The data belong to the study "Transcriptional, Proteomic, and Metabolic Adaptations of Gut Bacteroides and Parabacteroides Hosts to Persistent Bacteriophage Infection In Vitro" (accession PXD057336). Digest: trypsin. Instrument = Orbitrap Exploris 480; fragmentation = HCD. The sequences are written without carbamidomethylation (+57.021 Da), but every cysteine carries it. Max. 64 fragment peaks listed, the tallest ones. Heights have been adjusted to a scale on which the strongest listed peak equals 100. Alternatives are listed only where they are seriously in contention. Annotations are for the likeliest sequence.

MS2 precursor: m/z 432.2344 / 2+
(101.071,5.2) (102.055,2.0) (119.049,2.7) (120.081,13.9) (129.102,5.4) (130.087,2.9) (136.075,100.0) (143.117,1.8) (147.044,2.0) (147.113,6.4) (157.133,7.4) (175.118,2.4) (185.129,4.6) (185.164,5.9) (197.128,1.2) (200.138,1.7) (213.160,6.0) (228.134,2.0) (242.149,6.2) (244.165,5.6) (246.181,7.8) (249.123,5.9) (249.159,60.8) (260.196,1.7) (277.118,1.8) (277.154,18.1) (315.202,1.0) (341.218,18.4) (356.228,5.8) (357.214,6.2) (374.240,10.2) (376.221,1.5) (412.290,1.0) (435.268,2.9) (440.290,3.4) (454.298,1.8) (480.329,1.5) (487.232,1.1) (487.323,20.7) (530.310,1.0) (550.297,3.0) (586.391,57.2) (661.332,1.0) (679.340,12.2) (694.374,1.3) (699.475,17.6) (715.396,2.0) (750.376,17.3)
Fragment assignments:
175.118  y1
435.268  y3
550.297  y4
679.340  y5
750.376  y6
185.129  b2
661.332  y5-18
157.133  a2
102.055  imm. E
120.081  imm. F
Peptide candidates:
- IAEDFLR, probable, 90%
Modifications: none | Precursor error: -0.7 ppm | Bonds covered: 5 of 6 | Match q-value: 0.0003 | Neutral mass: 862.454 Da | Residues the ladder does not order: F5-L6